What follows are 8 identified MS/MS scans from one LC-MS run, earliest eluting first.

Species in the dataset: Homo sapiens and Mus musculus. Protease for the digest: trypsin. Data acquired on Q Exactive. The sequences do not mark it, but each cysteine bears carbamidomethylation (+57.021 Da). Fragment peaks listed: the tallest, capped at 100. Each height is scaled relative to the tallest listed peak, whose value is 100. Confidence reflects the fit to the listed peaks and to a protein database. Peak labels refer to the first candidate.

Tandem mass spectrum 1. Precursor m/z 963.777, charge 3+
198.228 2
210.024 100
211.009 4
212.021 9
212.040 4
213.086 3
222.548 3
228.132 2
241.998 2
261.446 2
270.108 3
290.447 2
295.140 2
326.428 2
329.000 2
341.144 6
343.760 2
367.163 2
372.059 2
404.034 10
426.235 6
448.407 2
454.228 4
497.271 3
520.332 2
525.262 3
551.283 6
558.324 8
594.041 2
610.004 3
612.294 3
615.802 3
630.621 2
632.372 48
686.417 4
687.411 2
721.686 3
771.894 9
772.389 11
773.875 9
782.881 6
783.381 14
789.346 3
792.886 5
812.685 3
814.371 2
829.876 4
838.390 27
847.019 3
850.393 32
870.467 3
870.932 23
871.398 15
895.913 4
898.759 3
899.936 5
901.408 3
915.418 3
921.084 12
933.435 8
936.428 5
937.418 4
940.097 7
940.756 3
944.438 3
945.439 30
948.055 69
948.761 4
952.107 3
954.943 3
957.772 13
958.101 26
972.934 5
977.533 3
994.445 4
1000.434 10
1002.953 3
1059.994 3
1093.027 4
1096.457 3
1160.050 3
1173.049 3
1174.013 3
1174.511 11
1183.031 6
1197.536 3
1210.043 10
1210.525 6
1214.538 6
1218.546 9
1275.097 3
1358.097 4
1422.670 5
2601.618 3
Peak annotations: GPD internal = 270.108 | b4 = 341.144 | a5 = 426.235 | b5 = 454.228 | a6 = 497.271 | b6 = 525.262 | y10^2+ = 551.283 | b7 = 612.294 | y11^2+ = 615.802 | y13^2+ = 773.875 | y14-NH3^2+ = 829.876 | y14^2+ = 838.390 | y8-NH3 = 871.398 | y15^2+ = 895.913 | y24^3+ = 921.084 | y16-H2O^2+ = 936.428 | y25^3+ = 940.097 | y9 = 945.439 | precursor-H2O^3+ = 957.772 | precursor-NH3^3+ = 958.101 | b17^2+ = 972.934 | y17-NH3^2+ = 994.445 | b10 = 1000.434 | y17^2+ = 1002.953 | y20-H2O^2+ = 1174.013 | y20-NH3^2+ = 1174.511 | y20^2+ = 1183.031 | y21-NH3^2+ = 1210.043 | b12 = 1214.538 | y21^2+ = 1218.546 | y22^2+ = 1275.097 | b25^2+ = 1358.097
Best candidate: AGPDLASCLDVDECRERGPALCGSQR
Confidence: 0.99
Elemental formula: C114H189N39O43S3
Calculated monoisotopic mass: 2888.2964 Da

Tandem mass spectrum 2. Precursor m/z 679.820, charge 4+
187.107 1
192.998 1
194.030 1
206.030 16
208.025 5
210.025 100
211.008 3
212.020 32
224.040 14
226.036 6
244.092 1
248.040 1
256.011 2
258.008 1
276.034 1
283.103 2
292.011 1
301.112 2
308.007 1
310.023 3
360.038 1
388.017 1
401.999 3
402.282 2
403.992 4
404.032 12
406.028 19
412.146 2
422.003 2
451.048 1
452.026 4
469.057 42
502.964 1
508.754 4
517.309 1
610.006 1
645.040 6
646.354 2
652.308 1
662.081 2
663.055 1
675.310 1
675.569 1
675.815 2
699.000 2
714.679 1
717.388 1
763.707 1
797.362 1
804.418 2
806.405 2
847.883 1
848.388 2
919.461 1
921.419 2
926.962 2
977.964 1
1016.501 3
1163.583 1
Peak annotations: b2 = 244.092 | b3-H2O = 283.103 | b3 = 301.112 | y3 = 402.282 | b4-NH3 = 412.146 | y9^2+ = 508.754 | y4 = 517.309 | y5 = 646.354 | y17^3+ = 652.308 | precursor-H2O^4+ = 675.310 | precursor-NH3^4+ = 675.569 | precursor-NH3^4+ 13C = 675.815 | y6 = 717.388 | y14^2+ = 797.362 | y7 = 804.418 | y15^2+ = 847.883 | y15^2+ 13C = 848.388 | y8 = 919.461 | y16^2+ = 921.419 | y17^2+ = 977.964 | y9 = 1016.501
Best candidate: QDGQFSVLFTKCDSSPDSAEDVRK
Confidence: 0.90
Elemental formula: C114H178N32O43S
Calculated monoisotopic mass: 2715.2446 Da

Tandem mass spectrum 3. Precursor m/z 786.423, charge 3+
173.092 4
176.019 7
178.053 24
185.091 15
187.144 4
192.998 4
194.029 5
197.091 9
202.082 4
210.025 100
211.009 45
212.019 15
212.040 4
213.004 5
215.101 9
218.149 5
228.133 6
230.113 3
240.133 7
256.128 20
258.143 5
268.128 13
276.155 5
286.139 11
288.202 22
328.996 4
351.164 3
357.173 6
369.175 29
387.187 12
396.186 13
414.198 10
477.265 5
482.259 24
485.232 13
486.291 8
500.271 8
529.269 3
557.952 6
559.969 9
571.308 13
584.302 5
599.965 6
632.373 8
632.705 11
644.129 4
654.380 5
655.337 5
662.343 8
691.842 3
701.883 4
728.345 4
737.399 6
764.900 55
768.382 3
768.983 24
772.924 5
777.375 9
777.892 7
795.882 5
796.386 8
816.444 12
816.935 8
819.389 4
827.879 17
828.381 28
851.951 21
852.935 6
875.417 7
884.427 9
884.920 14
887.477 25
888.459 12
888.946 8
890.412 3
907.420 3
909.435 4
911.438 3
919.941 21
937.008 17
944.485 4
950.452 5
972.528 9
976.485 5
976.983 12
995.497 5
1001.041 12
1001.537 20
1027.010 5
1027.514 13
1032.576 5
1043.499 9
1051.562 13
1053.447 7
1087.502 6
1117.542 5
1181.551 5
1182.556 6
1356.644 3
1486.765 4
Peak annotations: b2 = 185.091 | a3 = 228.133 | ATG internal = 230.113 | b3 = 256.128 | y2 = 288.202 | b4 = 357.173 | b5-H2O = 396.186 | b5 = 414.198 | b6 = 485.232 | b7 = 584.302 | b8 = 655.337 | y13^2+ = 701.883 | y14^2+ = 737.399 | y15^2+ = 772.924 | y16^2+ = 816.444 | y17^2+ = 851.951 | y18^2+ = 887.477 | y19^2+ = 937.008 | y20^2+ = 972.528 | y21^2+ = 1001.041 | y21^2+ 13C = 1001.537 | b23-NH3^2+ = 1027.010 | y22^2+ = 1051.562
Best candidate: [Acetyl]-AAATGAVAASAASGQAEGKKITDLR
Confidence: 0.98
Elemental formula: C98H169N31O36
Calculated monoisotopic mass: 2356.2347 Da

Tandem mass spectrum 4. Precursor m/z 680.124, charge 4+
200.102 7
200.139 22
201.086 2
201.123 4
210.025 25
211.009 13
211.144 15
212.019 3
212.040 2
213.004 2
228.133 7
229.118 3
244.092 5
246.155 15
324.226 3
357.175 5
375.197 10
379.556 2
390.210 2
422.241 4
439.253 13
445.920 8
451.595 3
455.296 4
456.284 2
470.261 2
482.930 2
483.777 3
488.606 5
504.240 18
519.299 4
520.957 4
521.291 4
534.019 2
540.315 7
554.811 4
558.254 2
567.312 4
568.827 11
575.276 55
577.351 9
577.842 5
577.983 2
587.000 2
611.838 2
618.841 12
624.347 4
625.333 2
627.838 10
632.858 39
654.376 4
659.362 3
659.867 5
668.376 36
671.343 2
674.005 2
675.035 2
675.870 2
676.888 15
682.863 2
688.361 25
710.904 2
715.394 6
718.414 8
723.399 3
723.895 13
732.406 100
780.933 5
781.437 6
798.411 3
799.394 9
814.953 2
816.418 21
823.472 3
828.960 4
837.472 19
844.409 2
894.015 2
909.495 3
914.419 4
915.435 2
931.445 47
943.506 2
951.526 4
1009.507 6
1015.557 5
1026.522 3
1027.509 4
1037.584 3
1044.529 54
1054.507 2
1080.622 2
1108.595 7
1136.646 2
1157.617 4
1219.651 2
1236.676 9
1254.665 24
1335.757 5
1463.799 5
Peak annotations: QA internal = 200.102 | a2 = 200.139 | AE internal = 201.086 | ID-CO internal = 201.123 | PI internal = 211.144 | b2 = 228.133 | ID internal = 229.118 | DQ internal = 244.092 | y2 = 246.155 | PII internal = 324.226 | IDQ internal = 357.175 | y3 = 375.197 | b11^3+ = 379.556 | b12^3+ = 422.241 | PIID internal = 439.253 | b13^3+ = 445.920 | b4 = 455.296 | IIDQ internal = 470.261 | b9^2+ = 483.777 | b14^3+ = 488.606 | y4 = 504.240 | b15^3+ = 520.957 | b15^3+ 13C = 521.291 | b10^2+ = 540.315 | y5-NH3 = 558.254 | PIIDQ internal = 567.312 | b11^2+ = 568.827 | y5 = 575.276 | b12-NH3^2+ = 624.347 | y11^2+ = 627.838 | b12^2+ = 632.858 | b13-NH3^2+ = 659.867 | b13^2+ = 668.376 | precursor-NH3^4+ = 675.870 | y12-H2O^2+ = 682.863 | y6 = 688.361 | b14-H2O^2+ = 723.399 | b14-NH3^2+ = 723.895 | b14^2+ = 732.406 | b15^2+ = 780.933 | b15^2+ 13C = 781.437 | y7-H2O = 798.411 | y7-NH3 = 799.394 | y7 = 816.418 | b16-NH3^2+ = 828.960 | b16^2+ = 837.472 | b17^2+ = 894.015 | y8-NH3 = 914.419 | y8 = 931.445 | b18^2+ = 951.526 | b19^2+ = 1015.557 | y9-H2O = 1026.522 | y9-NH3 = 1027.509 | y9 = 1044.529 | b11 = 1136.646 | y10 = 1157.617 | y11 = 1254.665 | b13 = 1335.757 | b14 = 1463.799
Best candidate: NIKVGRPSNIGQAQPIIDQLAEEAR
Confidence: 0.99
Elemental formula: C116H197N37O38
Calculated monoisotopic mass: 2716.4620 Da

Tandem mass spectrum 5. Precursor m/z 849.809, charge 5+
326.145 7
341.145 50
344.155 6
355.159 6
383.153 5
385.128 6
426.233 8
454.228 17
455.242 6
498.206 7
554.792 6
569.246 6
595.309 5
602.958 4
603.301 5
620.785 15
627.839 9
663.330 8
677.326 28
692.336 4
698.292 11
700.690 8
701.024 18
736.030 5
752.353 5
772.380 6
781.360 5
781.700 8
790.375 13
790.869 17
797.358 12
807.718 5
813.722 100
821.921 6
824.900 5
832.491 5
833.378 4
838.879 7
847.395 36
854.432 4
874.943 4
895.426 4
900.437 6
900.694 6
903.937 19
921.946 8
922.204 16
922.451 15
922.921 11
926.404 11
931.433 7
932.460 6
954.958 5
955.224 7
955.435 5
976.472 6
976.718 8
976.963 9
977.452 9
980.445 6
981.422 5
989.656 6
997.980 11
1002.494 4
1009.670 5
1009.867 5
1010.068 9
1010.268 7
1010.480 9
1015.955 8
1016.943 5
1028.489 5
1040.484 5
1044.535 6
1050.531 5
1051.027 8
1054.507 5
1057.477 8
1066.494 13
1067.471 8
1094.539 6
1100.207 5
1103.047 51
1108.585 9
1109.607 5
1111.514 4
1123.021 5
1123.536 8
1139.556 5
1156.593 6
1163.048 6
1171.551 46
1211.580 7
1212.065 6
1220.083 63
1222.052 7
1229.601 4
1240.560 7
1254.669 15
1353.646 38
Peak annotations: PEN internal = 341.145 | b3 = 385.128 | IPEN internal = 454.228 | b4 = 498.206 | b5 = 569.246 | PPLTAD internal = 595.309 | b16^3+ = 602.958 | b11^2+ = 620.785 | b12^2+ = 677.326 | b6 = 698.292 | y6 = 752.353 | y20^3+ = 781.360 | y20^3+ 13C = 781.700 | b14^2+ = 790.375 | b7 = 797.358 | y21^3+ = 813.722 | b15-NH3^2+ = 838.879 | b15^2+ = 847.395 | b16-NH3^2+ = 895.426 | b16^2+ = 903.937 | y15^2+ = 922.921 | b8 = 926.404 | y24^3+ = 932.460 | y16^2+ = 980.445 | y26^3+ = 1002.494 | y17^2+ = 1015.955 | y8 = 1040.484 | b9 = 1054.507 | y18-H2O^2+ = 1057.477 | y18^2+ = 1066.494 | y19^2+ = 1123.021 | y9 = 1139.556 | y20-NH3^2+ = 1163.048 | y20^2+ = 1171.551 | y21-NH3^2+ = 1211.580 | y21^2+ = 1220.083 | b11 = 1240.560 | b12 = 1353.646
Best candidate: SHCIAEVEKDAIPENLPPLTADFAEDKDVCKNYQEAK
Confidence: 0.99
Elemental formula: C183H286N48O64S2
Calculated monoisotopic mass: 4244.0042 Da

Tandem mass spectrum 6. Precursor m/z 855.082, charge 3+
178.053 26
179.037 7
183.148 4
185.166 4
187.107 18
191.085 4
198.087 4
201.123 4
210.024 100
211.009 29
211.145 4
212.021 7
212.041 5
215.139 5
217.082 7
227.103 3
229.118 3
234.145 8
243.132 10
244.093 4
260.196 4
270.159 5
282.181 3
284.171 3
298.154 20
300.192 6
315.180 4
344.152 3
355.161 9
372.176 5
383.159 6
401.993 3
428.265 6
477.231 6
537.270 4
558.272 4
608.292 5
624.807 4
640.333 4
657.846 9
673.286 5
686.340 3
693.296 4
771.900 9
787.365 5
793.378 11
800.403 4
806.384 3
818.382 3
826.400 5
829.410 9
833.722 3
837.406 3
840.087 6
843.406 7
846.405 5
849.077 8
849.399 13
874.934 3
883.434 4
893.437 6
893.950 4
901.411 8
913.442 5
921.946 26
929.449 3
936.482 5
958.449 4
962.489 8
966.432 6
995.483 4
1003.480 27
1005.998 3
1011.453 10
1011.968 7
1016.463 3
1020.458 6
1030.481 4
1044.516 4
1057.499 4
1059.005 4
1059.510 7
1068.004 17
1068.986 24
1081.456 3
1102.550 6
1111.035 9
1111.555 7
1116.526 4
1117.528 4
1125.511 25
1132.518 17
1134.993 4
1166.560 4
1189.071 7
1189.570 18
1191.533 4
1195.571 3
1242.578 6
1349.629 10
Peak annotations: b2 = 187.107 | GEG internal = 244.093 | b3-H2O = 282.181 | b3 = 300.192 | LEE internal = 372.176 | y10^2+ = 537.270 | b5 = 558.272 | y12^2+ = 657.846 | y14^2+ = 771.900 | y15^2+ = 829.410 | precursor-H2O^3+ = 849.077 | precursor-NH3^3+ = 849.399 | y16^2+ = 893.437 | y17-NH3^2+ = 913.442 | y17^2+ = 921.946 | y18^2+ = 1003.480 | y19-H2O^2+ = 1059.005 | y19-H2O^2+ 13C = 1059.510 | y19^2+ = 1068.004 | b10-H2O = 1116.526 | b10-H2O 13C = 1117.528 | y20^2+ = 1132.518 | y21^2+ = 1189.071 | y21^2+ 13C = 1189.570
Best candidate: SVLEEYGQDLDQLGEGDRVGVER
Confidence: 0.90
Elemental formula: C107H171N31O42
Calculated monoisotopic mass: 2562.2198 Da

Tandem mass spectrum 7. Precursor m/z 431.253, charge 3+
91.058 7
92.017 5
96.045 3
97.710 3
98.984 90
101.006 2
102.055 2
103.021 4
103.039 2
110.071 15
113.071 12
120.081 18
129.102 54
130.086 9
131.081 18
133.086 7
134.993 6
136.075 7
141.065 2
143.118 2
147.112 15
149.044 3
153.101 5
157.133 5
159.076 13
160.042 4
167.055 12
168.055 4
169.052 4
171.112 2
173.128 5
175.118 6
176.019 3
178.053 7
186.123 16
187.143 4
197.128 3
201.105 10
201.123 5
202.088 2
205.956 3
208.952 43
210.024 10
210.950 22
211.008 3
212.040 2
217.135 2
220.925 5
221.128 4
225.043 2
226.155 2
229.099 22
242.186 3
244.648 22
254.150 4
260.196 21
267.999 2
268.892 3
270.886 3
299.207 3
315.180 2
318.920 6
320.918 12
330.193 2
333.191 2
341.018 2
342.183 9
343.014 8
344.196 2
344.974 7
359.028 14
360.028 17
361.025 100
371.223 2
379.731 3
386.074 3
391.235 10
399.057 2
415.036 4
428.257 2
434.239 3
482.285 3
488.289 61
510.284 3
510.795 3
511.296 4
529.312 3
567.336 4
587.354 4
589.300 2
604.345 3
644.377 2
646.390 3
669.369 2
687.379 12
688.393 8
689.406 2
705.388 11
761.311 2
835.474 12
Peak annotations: imm F = 120.081 | y1-H2O = 129.102 | y1-NH3 = 130.086 | a2 = 131.081 | b2-H2O = 141.065 | y1 = 147.112 | b2 = 159.076 | y2-H2O = 242.186 | y4^2+ = 244.648 | b3-H2O = 254.150 | y2 = 260.196 | LGK internal = 299.207 | GKF internal = 333.191 | PML internal = 342.183 | b7-H2O^2+ = 344.196 | y3 = 391.235 | GKFT internal = 434.239 | y8^2+ = 482.285 | y4 = 488.289 | y9^2+ = 510.795 | y9^2+ 13C = 511.296 | y10^2+ = 567.336 | y5 = 587.354 | b6 = 604.345 | b7-H2O = 687.379 | y6 = 688.393 | b7 = 705.388 | y7 = 835.474
Best candidate: GTLGKFTVPMLK
Confidence: 0.99
Elemental formula: C60H102N14O15S
Calculated monoisotopic mass: 1290.7370 Da

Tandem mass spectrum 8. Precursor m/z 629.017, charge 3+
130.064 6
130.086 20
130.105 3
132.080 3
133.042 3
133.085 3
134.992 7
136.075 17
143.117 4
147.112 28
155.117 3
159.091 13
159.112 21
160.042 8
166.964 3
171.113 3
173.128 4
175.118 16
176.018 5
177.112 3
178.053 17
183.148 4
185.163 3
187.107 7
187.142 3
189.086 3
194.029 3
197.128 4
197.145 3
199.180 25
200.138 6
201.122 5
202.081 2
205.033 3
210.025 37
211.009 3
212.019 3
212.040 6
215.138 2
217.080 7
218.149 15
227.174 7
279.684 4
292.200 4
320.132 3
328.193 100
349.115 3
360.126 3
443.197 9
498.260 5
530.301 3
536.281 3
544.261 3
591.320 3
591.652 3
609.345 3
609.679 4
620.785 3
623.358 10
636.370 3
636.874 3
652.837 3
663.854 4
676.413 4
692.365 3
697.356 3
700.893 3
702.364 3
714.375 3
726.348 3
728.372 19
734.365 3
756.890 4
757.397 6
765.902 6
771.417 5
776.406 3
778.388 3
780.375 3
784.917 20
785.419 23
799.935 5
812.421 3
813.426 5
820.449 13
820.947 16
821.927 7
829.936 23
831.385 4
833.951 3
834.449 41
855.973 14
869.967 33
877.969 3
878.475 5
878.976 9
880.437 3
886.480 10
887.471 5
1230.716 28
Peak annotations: y1-NH3 = 130.086 | y1 = 147.112 | y3^2+ = 159.112 | a2 = 199.180 | y2-H2O = 200.138 | y2-NH3 = 201.122 | y2 = 218.149 | b2 = 227.174 | y15^3+ = 591.320 | y15^3+ 13C = 591.652 | y11^2+ = 636.370 | y11^2+ 13C = 636.874 | b11^2+ = 663.854 | y12^2+ = 700.893 | b12^2+ = 728.372 | b13-NH3^2+ = 776.406 | b13^2+ = 784.917 | b13^2+ 13C = 785.419 | y14^2+ = 829.936 | b14^2+ = 834.449 | b15^2+ = 869.967 | y15-NH3^2+ = 877.969 | y15-NH3^2+ 13C = 878.475 | y15-NH3^2+ 13C2 = 878.976 | y15^2+ = 886.480
Best candidate: LIEEETARRVEELVAK
Confidence: 0.99
Elemental formula: C81H141N23O28
Calculated monoisotopic mass: 1884.0316 Da